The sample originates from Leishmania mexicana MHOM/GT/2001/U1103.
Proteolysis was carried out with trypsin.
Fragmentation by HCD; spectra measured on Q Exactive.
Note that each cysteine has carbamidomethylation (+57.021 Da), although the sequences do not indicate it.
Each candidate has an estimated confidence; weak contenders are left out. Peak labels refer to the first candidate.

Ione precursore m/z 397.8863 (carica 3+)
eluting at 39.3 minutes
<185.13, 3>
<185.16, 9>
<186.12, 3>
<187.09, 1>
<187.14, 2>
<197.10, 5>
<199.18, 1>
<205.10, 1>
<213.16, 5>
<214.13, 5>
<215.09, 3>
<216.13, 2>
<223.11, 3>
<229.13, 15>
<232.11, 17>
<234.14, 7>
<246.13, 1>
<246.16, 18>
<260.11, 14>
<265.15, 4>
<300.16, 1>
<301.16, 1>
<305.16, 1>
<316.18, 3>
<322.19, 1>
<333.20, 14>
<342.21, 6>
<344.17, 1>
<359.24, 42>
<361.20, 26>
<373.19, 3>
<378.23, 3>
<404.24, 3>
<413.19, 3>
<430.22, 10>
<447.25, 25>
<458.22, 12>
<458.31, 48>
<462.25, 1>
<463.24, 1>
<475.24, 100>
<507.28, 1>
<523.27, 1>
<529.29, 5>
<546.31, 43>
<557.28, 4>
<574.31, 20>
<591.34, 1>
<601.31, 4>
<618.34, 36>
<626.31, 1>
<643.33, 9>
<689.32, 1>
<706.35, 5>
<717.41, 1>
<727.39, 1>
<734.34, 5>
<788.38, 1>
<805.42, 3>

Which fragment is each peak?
[(475.24, "b4+"), (458.31, "y4+"), (546.31, "a5+"), (359.24, "y3+"), (618.34, "y5+"), (361.20, "b3+"), (447.25, "a4+"), (574.31, "b5+"), (246.16, "y2+"), (232.11, "int. VC-CO"), (229.13, "y2-NH3+"), (333.20, "a3+"), (260.11, "int. VC"), (458.22, "b4-NH3+"), (185.16, "int. VI-CO"), (342.21, "y3-NH3+"), (214.13, "b2+"), (706.35, "a6+"), (213.16, "int. VI"), (197.10, "b2-NH3+"), (734.34, "b6+"), (601.31, "y5-NH3+"), (557.28, "b5-NH3+"), (185.13, "int. IA"), (373.19, "int. CVI"), (717.41, "y6+"), (205.10, "int. GF"), (301.16, "y5-NH3++"), (344.17, "b3-NH3+")]

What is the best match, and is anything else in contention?
RGFNVCVIAR
Probability: 99%